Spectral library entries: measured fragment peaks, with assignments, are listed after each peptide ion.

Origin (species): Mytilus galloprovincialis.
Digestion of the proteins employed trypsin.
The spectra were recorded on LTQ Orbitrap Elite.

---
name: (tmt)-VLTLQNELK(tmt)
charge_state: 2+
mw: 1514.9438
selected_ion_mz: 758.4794
mz: [110.070, 132.142, 136.076, 188.160, 230.170, 248.180, 251.248, 253.242, 253.255, 255.261, 257.255, 259.261, 259.274, 261.269, 301.243, 329.239, 376.276, 436.941, 441.318, 442.324, 460.870, 489.360, 515.376, 525.358, 543.372, 574.771, 593.444, 618.399, 635.611, 638.442, 656.457, 660.573, 693.038, 708.966, 732.445, 781.274, 784.507, 784.731, 789.586, 860.502, 898.553, 973.580, 982.413, 999.603, 1027.592, 1074.631, 1140.676, 1147.032, 1187.724, 1188.713, 1286.788, 1294.351, 1327.644, 1341.807, 1343.972, 1344.813, 1357.823, 1358.818, 1361.832, 1362.813, 1393.293, 1424.578, 1504.469, 1527.630]
ab: [7.6, 5.7, 3.7, 6.0, 83.9, 5.1, 98.6, 86.5, 7.4, 75.4, 73.7, 6.8, 52.2, 100.0, 27.5, 39.8, 27.1, 3.6, 4.6, 25.0, 3.9, 18.7, 5.3, 5.4, 30.5, 3.9, 3.7, 8.2, 3.5, 5.8, 15.3, 3.8, 3.5, 3.6, 16.7, 4.3, 11.0, 5.2, 4.7, 12.5, 8.2, 9.7, 4.4, 4.2, 22.0, 17.4, 7.2, 4.7, 15.3, 8.8, 9.4, 5.0, 5.0, 5.1, 5.4, 5.4, 8.8, 40.8, 18.7, 10.2, 6.1, 5.2, 5.3, 5.4]
annotation: [null, null, null, null, "tag ion", null, null, null, null, null, null, null, null, null, "a1", "b1", "y1", null, null, "b2", null, "y2", "a3", "b3-H2O", "b3", null, null, "y3", null, "b4-H2O", "b4", null, null, null, "y4", null, "b5", null, null, "y5", "b6", "y6", null, "a7", "b7", "y7", "b8", null, "y8", null, null, null, null, null, null, null, null, null, null, null, null, null, null, null]
Estimated confidence: 0.99

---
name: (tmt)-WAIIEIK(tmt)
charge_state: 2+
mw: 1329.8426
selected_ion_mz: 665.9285
mz: [102.055, 110.071, 116.697, 120.081, 158.177, 175.119, 188.160, 206.142, 221.321, 230.171, 240.341, 248.181, 248.948, 251.248, 252.700, 253.242, 257.255, 261.189, 261.269, 269.128, 274.724, 277.743, 278.854, 297.426, 332.172, 376.277, 388.256, 399.158, 416.250, 470.369, 487.287, 489.360, 499.770, 516.920, 518.494, 531.719, 572.377, 583.387, 600.371, 618.404, 713.454, 720.375, 721.379, 731.488, 747.336, 788.282, 842.497, 844.566, 855.176, 887.001, 904.494, 906.289, 915.608, 1002.870, 1054.307, 1101.692, 1128.994, 1172.723, 1173.729, 1176.725, 1230.675, 1234.602, 1300.513, 1310.447]
ab: [3.6, 13.2, 3.1, 3.4, 3.2, 3.6, 6.1, 3.8, 3.3, 85.8, 3.4, 8.1, 3.4, 89.8, 3.8, 86.2, 97.4, 3.9, 100.0, 3.4, 3.7, 3.2, 3.5, 4.4, 5.6, 13.2, 6.3, 3.8, 19.3, 5.4, 48.8, 19.8, 4.0, 4.3, 4.9, 4.3, 5.3, 4.1, 35.2, 24.9, 16.9, 6.7, 12.0, 31.5, 4.7, 4.4, 35.1, 11.6, 5.0, 5.1, 4.9, 5.6, 22.3, 6.6, 7.7, 6.0, 7.1, 13.4, 38.9, 25.2, 6.2, 7.4, 5.7, 7.2]
annotation: ["imm(E)", null, null, null, null, null, null, null, null, "tag ion", null, null, null, null, null, null, null, null, null, null, null, null, null, null, null, "y1", "a1", null, "b1", null, "b2", "y2", null, null, null, null, "a3", null, "b3", "y3", "b4", null, null, "y4", null, null, "b5", "y5", null, null, null, null, "y6", null, null, null, null, null, null, null, null, null, null, null]
Estimated confidence: 0.99